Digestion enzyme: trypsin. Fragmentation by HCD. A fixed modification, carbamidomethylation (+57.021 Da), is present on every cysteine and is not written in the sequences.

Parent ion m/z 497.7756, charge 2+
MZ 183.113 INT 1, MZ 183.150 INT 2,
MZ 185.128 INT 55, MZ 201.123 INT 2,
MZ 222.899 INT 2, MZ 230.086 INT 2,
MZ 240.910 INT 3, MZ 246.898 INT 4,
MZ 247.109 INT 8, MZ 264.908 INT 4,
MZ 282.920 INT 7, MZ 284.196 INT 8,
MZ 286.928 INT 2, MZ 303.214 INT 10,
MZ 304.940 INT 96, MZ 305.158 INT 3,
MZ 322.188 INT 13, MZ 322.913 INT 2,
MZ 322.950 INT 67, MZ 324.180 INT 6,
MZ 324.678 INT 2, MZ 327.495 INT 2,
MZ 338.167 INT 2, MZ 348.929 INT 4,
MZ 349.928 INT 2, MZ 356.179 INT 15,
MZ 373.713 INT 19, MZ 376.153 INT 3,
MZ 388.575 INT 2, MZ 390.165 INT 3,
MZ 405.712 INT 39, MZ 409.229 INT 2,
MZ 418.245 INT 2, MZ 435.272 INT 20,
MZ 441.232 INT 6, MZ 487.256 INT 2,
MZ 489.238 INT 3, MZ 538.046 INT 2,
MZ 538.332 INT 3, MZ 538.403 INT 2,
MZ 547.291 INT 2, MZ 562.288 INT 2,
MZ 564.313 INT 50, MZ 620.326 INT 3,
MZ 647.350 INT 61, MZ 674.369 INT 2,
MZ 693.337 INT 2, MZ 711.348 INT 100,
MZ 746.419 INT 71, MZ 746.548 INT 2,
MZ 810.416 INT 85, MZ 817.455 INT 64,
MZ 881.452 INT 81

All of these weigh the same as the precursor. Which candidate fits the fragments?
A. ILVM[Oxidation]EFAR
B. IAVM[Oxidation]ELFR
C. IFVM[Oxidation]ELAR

Answer: B
Matched b and y fragment ions: 2 for A, 11 for B and 2 for C.

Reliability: high, 99%
Labelled peaks:
- 185.128: b2
- 247.109: int. VM[Oxidation]
- 284.196: b3
- 305.158: y2-NH3
- 322.188: y2
- 324.180: y5-CH4SO++
- 356.179: y5++
- 373.713: y6-CH4SO++
- 376.153: int. VM[Oxidation]E
- 405.712: y6++
- 409.229: y7-CH4SO++
- 418.245: y3-NH3
- 435.272: y3
- 441.232: y7++
- 489.238: int. VM[Oxidation]EL
- 547.291: y4-NH3
- 564.313: y4
- 647.350: y5-CH4SO
- 693.337: y5-H2O
- 711.348: y5
- 746.419: y6-CH4SO
- 810.416: y6
- 817.455: y7-CH4SO
- 881.452: y7